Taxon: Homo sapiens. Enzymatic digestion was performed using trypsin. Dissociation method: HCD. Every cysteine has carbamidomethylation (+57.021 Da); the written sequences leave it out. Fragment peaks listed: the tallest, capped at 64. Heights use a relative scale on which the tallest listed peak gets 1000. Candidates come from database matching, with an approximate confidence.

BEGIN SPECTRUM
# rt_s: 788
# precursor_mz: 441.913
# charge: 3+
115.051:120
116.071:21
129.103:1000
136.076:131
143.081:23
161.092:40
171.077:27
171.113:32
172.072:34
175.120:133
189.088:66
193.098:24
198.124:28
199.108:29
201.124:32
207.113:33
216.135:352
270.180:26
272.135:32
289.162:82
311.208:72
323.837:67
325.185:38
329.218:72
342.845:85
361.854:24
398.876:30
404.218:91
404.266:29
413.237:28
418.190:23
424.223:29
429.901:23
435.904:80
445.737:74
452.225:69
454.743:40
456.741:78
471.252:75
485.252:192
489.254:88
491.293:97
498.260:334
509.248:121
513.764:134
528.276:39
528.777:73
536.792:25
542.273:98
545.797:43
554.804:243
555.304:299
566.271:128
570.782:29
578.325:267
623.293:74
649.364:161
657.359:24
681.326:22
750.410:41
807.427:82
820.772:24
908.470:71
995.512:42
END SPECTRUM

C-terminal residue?
Arginine (R)

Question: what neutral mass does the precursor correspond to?
Subtract 1.00728 from the m/z and multiply the result by 3: 1322.717 Da.

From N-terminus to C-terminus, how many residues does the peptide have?
13 amino acid residues.

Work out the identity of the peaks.
175.120 (y(1)), 404.266 (y(3)), 491.293 (y(4)), 578.325 (y(5)), 649.364 (y(6)), 325.185 (y(6)^2), 750.410 (y(7)), 807.427 (y(8)), 404.218 (y(8)^2), 908.470 (y(9)), 454.743 (y(9)^2), 995.512 (y(10)), 498.260 (y(10)^2), 554.804 (y(11)^2), 216.135 (b(2)), 329.218 (b(3)), 445.737 (y(9)-H2O^2), 489.254 (y(10)-H2O^2), 545.797 (y(11)-H2O^2), 198.124 (b(2)-H2O), 199.108 (b(2)-NH3), 311.208 (b(3)-H2O), 657.359 (b(7)-H2O), 452.225 (b(10)-NH3^2), 435.904 (p-H2O^3), 161.092 (ST-CO internal), 171.077 (ST-H2O internal), 189.088 (ST internal), 201.124 (IS internal), 555.304 (y(11)^2 iso1)

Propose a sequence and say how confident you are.
SKISTGTASSTKR, probability 0.99